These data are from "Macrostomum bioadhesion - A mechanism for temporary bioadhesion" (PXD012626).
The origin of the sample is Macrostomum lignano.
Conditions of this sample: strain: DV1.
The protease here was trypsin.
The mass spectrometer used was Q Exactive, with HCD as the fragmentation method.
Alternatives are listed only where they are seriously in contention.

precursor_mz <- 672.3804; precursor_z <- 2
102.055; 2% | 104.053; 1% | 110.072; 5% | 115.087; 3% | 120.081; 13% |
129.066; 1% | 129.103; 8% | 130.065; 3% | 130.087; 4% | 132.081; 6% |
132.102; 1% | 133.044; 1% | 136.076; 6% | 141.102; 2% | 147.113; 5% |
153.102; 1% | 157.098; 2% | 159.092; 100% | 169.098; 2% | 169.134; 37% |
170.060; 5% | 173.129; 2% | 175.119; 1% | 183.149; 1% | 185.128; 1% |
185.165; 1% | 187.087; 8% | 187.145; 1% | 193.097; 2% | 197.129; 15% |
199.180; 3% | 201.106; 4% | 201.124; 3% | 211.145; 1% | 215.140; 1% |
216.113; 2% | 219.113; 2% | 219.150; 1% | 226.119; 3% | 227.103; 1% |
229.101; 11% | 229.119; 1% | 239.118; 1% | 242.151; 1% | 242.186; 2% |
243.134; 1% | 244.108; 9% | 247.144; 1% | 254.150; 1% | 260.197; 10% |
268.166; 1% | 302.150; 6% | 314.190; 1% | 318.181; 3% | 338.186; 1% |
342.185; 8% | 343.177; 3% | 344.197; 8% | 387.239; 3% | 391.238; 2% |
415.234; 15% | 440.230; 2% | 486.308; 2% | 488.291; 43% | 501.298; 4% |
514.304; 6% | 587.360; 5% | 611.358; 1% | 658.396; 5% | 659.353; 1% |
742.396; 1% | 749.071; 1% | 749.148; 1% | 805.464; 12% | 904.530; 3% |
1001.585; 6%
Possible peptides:
1. VGWPVFAVPMIK (firm)
PTMs: none | Elemental formula: C67H102N14O13S | Backbone bonds with an ion: 10 of 11 | Neutral mass: 1342.746 Da | Residues the ladder does not order: V1-G2
Peak identities: 159.092 imm(W), 488.291 y4, 169.134 internal PV-CO, 197.129 internal PV, 415.234 internal PVFA, 120.081 imm(F), 805.464 y7, 229.101 internal PM, 260.197 y2, 244.108 internal GW, 129.103 a2, 342.185 internal PMI, 344.197 internal PVF, 1001.585 y9, 514.304 internal PVFAV, 147.113 y1, 658.396 y6, 587.360 y5, 130.087 y1-NH3, 501.298 y9++, 201.106 internal PM-CO, 343.177 b3, 904.530 y8, 318.181 internal VFA, 216.113 internal GW-CO, 157.098 b2, 391.238 y3, 242.186 y2-H2O, 219.113 internal FA, 440.230 b4, 268.166 internal AVP, 611.358 internal PVFAVP, 247.144 internal VF, 104.053 imm(M), 219.150 internal VF-CO